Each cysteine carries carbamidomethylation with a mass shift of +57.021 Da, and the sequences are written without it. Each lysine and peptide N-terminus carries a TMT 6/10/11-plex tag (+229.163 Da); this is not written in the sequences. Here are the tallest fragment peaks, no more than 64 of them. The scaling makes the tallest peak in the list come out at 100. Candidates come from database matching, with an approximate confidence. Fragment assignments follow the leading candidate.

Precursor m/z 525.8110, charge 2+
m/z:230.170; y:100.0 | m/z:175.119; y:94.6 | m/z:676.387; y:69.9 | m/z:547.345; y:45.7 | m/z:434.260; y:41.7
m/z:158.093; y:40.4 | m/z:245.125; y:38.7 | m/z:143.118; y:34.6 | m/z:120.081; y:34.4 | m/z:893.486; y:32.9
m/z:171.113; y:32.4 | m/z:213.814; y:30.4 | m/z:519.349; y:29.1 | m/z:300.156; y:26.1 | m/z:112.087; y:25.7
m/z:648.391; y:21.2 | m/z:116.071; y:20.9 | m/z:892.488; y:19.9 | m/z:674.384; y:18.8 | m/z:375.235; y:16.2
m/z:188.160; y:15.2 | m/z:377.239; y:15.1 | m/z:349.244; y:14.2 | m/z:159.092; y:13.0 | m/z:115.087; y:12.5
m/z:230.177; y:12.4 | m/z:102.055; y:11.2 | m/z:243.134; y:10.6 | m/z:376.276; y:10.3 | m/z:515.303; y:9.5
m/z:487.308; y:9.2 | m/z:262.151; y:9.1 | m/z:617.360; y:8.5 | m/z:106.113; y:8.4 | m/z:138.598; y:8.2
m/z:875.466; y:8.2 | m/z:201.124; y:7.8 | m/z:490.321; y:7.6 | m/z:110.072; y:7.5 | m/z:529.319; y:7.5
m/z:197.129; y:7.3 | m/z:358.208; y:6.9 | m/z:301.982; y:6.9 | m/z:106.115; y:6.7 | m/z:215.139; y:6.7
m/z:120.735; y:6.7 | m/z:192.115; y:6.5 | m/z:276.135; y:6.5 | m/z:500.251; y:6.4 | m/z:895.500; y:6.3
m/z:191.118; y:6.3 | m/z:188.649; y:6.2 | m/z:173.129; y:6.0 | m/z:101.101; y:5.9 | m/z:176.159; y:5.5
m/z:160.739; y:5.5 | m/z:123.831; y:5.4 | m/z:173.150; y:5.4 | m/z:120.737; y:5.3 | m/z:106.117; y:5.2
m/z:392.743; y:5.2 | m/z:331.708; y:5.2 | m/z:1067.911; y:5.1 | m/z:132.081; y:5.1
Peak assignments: immonium E (102.055), immonium R-NH3 (112.087), immonium F (120.081), int(GL-CO) (143.118), y1-NH3 (158.093), int(GL) (171.113), int(LS-CO) (173.129), y1 (175.119), int(LS) (201.124), int(LE-CO) (215.139), tag ion (230.170), int(LE) (243.134), y2-NH3 (245.125), y2 (262.151), int(GLE) (300.156), a1 (349.244), y3-NH3 (358.208), y3 (375.235), b1 (377.239), b2 (434.260), a3 (519.349), b3 (547.345), y5 (617.360), a4 (648.391), y6 (674.384), b4 (676.387)
Assignment: FGLELSR (firm, 98%)
Modified residues: only the fixed ones
Share of listed intensity explained: 68%
Bond coverage: 6 of 6
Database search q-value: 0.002
From protein: Probable ribosome production factor 1 (CG6712, Q9VKB4)
Residues: 202-208
Organism: Drosophila melanogaster
Precursor neutral mass: 1049.607 Da

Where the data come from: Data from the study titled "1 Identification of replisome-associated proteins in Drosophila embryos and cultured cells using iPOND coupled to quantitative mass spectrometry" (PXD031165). The biological material was derived from Drosophila melanogaster. The enzyme used for digestion was trypsin. Fragmented by HCD.